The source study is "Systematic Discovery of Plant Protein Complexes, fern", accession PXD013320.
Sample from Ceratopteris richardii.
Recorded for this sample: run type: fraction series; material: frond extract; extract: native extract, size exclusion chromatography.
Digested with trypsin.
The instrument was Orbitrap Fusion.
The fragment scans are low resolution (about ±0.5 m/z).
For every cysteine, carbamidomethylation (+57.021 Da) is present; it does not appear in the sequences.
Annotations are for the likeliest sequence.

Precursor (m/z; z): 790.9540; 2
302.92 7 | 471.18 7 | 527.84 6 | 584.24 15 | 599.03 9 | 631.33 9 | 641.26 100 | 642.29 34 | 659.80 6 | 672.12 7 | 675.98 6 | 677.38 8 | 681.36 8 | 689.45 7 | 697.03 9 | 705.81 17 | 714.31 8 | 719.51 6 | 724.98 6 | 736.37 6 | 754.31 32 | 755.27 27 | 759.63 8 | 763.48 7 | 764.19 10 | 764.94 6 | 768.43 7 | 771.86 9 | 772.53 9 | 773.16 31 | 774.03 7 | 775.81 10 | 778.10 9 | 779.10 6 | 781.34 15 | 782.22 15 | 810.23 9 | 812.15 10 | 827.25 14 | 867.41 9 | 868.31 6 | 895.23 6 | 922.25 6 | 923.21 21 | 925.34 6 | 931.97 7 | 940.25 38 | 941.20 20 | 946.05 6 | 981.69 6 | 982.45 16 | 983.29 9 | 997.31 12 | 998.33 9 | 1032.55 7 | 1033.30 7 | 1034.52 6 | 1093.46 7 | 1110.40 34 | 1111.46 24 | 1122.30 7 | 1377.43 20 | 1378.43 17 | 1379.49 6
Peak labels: {"302.92": "y3", "471.18": "b5", "584.24": "y6", "599.03": "b6", "641.26": "y7", "642.29": "y7+i", "697.03": "b7-NH3 or y14-H2O(2+)", "705.81": "y14(2+)", "714.31": "b7", "736.37": "y8-H2O", "754.31": "y8", "810.23": "b8-NH3", "827.25": "b8", "867.41": "y9", "868.31": "y9+i", "922.25": "b9-H2O", "923.21": "b9-NH3", "940.25": "b9", "941.20": "b9+i", "982.45": "y10", "983.29": "y10+i", "997.31": "b10", "998.33": "b10+i", "1093.46": "y11-NH3", "1110.40": "y11", "1111.46": "y11+i"}
Shortlist: {"AVSNVQDIIGPALVGK": "99%"}
Calculated mass: 1579.8934 Da | Precursor mass error: +0.1 ppm | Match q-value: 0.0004 | Protein: phosphopyruvate hydratase (KP509_03G018000, A0A8T2V0M1) | Location: 66-81 | Taxon: Ceratopteris richardii